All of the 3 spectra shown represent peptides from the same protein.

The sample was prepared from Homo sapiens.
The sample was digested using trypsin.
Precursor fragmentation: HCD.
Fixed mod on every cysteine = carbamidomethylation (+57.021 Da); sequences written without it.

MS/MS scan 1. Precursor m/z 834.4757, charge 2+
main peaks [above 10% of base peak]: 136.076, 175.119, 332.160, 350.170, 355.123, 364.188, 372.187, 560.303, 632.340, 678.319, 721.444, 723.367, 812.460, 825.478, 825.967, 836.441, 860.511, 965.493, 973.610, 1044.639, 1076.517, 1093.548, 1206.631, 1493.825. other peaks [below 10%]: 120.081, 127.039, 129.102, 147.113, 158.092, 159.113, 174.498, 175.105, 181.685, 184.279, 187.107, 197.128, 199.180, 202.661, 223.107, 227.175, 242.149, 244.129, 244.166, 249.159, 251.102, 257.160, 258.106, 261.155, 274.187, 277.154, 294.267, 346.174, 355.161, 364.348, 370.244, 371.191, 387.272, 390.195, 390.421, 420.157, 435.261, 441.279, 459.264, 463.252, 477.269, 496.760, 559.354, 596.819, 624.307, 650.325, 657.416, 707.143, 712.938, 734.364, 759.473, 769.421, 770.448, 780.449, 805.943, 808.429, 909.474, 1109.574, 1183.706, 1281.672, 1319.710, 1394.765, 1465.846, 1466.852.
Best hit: (-17.03)-QDQLRALTTVTALVR
Estimated confidence: 99%
Ion assignments: y1-NH3 158.092, y1 175.119, internal QL 242.149, y2-NH3 257.160, y2 274.187, b3 355.123, y3-NH3 370.244, y3 387.272, y4-NH3 441.279, b9-H2O 2+ 496.760, y5 559.354, b11-H2O 2+ 596.819, b5 624.307, b12-H2O 2+ 632.340, y12 2+ 657.416, b6-NH3 678.319, y13-NH3 2+ 712.938, y13 2+ 721.444, y7 759.473, y14-NH3 2+ 770.448, b7 808.429, precursor-H2O 2+ 825.478, precursor-NH3 2+ 825.967, y8 860.511, b8 909.474, y9 973.610, y10 1044.639, y11-NH3 1183.706, b12 1281.672, b13 1394.765, b14 1493.825

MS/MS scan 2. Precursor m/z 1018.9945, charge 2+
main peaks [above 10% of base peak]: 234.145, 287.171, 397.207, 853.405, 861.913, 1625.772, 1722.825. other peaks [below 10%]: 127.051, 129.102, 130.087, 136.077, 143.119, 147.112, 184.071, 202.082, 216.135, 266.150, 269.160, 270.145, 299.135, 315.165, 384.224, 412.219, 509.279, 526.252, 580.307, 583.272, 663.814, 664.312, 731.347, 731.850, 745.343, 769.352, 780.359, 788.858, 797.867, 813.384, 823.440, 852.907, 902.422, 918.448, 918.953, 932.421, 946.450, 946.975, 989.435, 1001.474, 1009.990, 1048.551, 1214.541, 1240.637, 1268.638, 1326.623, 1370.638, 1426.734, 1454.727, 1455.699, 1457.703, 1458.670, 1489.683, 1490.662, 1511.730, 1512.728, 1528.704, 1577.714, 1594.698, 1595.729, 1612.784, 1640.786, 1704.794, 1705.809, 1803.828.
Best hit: GSGLPPASRPGAGYWGEYSK
Estimated confidence: 99%
Ion assignments: b2-H2O 127.051, y1-H2O 129.102, y1-NH3 130.087, immonium Y 136.077, y1 147.112, b3-H2O 184.071, b3 202.082, y2-H2O 216.135, y2 234.145, internal PPA 266.150, a4 287.171, b4 315.165, a5 384.224, y3 397.207, b5 412.219, b6 509.279, y4 526.252, b7 580.307, y5 583.272, y6 769.352, y15 2+ 813.384, b9 823.440, y16-H2O 2+ 852.907, y16-NH3 2+ 853.405, y16 2+ 861.913, b18 2+ 902.422, y17 2+ 918.448, y17 2+ isotope 918.953, y7 932.421, y18 2+ 946.975, y8 989.435, precursor-H2O 2+ 1009.990, b12 1048.551, y11 1214.541, a14 1240.637, b14 1268.638, y12 1370.638, b15 1454.727, y13 1457.703, b16 1511.730, b16 isotope 1512.728, y14 1528.704, a17 1612.784, y15 1625.772, b17 1640.786, y16-H2O 1704.794, y16-NH3 1705.809, y16 1722.825, b18 1803.828

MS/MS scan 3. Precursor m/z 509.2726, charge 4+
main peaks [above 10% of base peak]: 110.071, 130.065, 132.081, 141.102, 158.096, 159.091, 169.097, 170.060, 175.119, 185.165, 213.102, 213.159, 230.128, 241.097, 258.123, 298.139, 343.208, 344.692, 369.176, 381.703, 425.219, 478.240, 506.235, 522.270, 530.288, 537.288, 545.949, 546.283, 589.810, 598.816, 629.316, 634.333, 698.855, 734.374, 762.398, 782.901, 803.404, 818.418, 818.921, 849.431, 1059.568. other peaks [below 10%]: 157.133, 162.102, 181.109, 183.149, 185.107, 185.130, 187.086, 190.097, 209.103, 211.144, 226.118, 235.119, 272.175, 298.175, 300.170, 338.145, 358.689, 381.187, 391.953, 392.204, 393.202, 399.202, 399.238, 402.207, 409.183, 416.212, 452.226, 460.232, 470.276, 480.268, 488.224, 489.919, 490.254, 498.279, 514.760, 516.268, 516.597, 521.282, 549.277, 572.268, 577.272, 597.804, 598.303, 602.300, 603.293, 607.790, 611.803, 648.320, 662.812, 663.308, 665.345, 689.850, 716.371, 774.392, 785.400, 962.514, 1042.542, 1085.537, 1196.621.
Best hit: VLWAPAEAHPLSPQGHPAR
Estimated confidence: 99%
Ion assignments: immonium H 110.071, internal AP-CO 141.102, immonium W 159.091, internal AP 169.097, y1 175.119, internal AH-CO 181.109, internal PL-CO 183.149, a2 185.165, internal AH 209.103, internal PL 211.144, b2 213.159, internal PQ 226.118, internal WA-CO 230.128, internal HP 235.119, internal WA 258.123, internal LW-CO 272.175, internal PAE 298.139, internal PLS 298.175, internal LW 300.170, internal EAH 338.145, y3 343.208, internal APAE 369.176, y7 2+ 381.703, b3 399.238, internal AEAH 409.183, y8-H2O 2+ 416.212, y8 2+ 425.219, b4 470.276, y4 480.268, y14 3+ 489.919, y14 3+ isotope 490.254, internal PAEAH 506.235, y10-H2O 2+ 521.282, y15 3+ 522.270, y10 2+ 530.288, y5 537.288, y16 3+ 545.949, y16 3+ isotope 546.283, y11-H2O 2+ 589.810, y11 2+ 598.816, y12 2+ 634.333, y6-NH3 648.320, y6 665.345, y13-H2O 2+ 689.850, y13 2+ 698.855, y14 2+ 734.374, y7 762.398, y15-NH3 2+ 774.392, y15 2+ 782.901, y16 2+ 818.418, y16 2+ isotope 818.921, y8 849.431, y9 962.514, y10-NH3 1042.542, y10 1059.568, y11 1196.621

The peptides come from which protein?
Sphingomyelin phosphodiesterase (SMPD1, P17405).

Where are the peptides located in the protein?
VLWAPAEAHPLSPQGHPAR (54-72), GSGLPPASRPGAGYWGEYSK (232-251), QDQLRALTTVTALVR (292-306).

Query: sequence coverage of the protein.
In residues: 54 of 631, or 9%.